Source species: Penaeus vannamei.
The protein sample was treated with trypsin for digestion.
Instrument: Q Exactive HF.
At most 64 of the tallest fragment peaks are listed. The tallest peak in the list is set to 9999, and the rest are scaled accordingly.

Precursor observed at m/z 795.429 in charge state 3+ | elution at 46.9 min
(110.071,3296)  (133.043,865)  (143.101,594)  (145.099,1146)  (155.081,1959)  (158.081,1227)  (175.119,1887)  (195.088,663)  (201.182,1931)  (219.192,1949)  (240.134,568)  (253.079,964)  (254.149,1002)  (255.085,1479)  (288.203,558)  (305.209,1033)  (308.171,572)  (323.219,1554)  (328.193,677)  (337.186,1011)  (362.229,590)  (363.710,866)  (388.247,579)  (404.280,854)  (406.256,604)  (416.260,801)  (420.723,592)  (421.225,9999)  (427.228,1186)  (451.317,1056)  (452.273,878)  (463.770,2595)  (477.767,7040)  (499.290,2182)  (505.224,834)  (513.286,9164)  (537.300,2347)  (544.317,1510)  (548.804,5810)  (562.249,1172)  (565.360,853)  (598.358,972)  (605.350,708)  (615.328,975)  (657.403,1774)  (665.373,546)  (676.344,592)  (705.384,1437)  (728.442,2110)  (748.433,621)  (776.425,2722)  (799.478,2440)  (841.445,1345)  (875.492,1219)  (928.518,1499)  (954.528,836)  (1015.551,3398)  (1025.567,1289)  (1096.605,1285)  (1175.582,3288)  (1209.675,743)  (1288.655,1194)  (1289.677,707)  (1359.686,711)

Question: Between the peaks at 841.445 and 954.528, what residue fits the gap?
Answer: Observed 113.083, residue mass 113.084, matched to leucine or isoleucine (L/I).

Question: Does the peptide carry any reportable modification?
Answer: Yes, this peptide has an iTRAQ 8-plex tag on the N-terminus and carbamidomethylation on C11.

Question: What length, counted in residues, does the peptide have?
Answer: It has 20 residues.

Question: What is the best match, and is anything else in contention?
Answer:
1) (+304.21)-GHVGADLAALC(+57.02)SEAALQQIR, secure

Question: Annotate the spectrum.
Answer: 175.12: y1 +R, 288.20: y2 +I, 416.26: y3 +Q, 544.32: y4 +Q, 657.40: y5 +L, 728.44: y6 +A, 799.48: y7 +A, 928.52: y8 +E, 1015.55: y9 +S, 1175.58: y10 +C(+57.02), 1288.66: y11 +L, 1359.69: y12 +A, 362.23: b1 +(+304.21)-G, 499.29: b2 +H, 598.36: b3 +V, 328.19: b4^2 +G, 363.71: b5^2 +A, 841.45: b6 +D, 421.23: b6^2, 954.53: b7 +L, 477.77: b7^2, 1025.57: b8 +A, 513.29: b8^2, 1096.61: b9 +A, 548.80: b9^2, 1209.68: b10 +L, 605.35: b10^2, 110.07: imm. H, 133.04: imm. C(cam), 305.21: cleaved tag

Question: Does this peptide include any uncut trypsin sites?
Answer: Zero.

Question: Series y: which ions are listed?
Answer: y1, y2, y3, y4, y5, y6, y7, y8, y9, y10, y11 and y12.